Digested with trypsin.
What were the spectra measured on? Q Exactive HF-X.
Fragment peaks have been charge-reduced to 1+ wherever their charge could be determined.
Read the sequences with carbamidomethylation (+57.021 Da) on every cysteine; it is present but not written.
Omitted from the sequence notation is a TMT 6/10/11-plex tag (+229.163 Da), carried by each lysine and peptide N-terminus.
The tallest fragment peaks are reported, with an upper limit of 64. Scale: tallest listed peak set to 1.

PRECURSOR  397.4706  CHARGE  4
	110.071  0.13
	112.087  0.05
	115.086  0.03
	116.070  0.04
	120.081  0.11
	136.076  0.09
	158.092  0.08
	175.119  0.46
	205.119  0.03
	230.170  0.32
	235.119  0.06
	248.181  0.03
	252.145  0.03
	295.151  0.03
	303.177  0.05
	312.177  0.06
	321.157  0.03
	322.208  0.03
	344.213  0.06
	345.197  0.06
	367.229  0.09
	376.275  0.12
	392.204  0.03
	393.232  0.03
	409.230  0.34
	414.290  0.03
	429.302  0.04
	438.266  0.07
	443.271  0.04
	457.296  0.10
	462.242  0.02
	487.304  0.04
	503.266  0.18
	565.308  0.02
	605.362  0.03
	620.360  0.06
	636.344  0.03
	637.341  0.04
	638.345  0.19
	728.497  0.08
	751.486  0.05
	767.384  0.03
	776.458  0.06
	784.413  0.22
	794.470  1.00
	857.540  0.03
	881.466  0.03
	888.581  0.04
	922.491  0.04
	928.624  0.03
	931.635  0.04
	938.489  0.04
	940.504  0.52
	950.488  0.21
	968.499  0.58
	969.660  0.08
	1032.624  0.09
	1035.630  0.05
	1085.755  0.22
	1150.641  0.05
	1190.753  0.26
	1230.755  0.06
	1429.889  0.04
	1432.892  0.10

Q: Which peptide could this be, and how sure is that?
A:
1. DERPGPSPLPHR 0.99

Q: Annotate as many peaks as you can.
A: immonium H 110.071; immonium R-NH3 112.087; y1-NH3 158.092; y1 175.119; y3(2+) 205.119; whole tag 230.170; PH internal 235.119; y2-NH3 295.151; y2 312.177; b1 345.197; y3-NH3 392.204; y3 409.230; b10(2+) 638.345; b5-NH3 767.384; b5 784.413; b6 881.466; y9-NH3 940.504; b7-H2O 950.488; b7 968.499

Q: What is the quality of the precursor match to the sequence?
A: The calculated m/z comes out at 397.4705, for an error of +0.3 ppm.

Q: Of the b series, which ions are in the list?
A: b1, b5, b6, b7 and b10.

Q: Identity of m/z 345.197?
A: The peak at m/z 345.197 is assigned to b1, which represents the first residue (D), charge 1+.